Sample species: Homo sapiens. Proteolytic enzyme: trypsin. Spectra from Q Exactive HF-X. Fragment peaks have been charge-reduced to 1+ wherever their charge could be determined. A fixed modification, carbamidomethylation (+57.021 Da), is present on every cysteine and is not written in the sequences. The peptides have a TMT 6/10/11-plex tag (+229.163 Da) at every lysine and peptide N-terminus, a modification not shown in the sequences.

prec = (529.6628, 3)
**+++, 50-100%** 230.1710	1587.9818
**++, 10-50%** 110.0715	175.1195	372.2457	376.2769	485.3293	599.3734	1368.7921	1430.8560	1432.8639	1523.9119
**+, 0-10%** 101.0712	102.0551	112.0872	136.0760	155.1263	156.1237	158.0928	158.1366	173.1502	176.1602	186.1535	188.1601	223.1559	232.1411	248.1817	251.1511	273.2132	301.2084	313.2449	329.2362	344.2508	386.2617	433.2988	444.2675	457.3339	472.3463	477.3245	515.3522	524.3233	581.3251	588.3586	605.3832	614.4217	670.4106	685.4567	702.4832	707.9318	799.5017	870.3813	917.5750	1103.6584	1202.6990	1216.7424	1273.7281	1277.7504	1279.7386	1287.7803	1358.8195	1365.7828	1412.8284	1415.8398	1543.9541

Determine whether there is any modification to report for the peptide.
No reportable modification.

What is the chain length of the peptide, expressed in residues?
A total of 11 residues.

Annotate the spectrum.
175.1195: y1+; 702.4832: y4+; 917.5750: y6+; 301.2084: b1+; 372.2457: b2+; 485.3293: b3+; 599.3734: b4+; 670.4106: b5+; 158.0928: y1-NH3+; 515.3522: y2-NH3+; 614.4217: y3-NH3+; 685.4567: y4-NH3+; 799.5017: y5-NH3+; 273.2132: a1+; 344.2508: a2+; 457.3339: a3+; 112.0872: immonium R-NH3; 230.1710: tag ion

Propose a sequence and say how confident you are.
AALNATNAVKR (almost certain, 99%)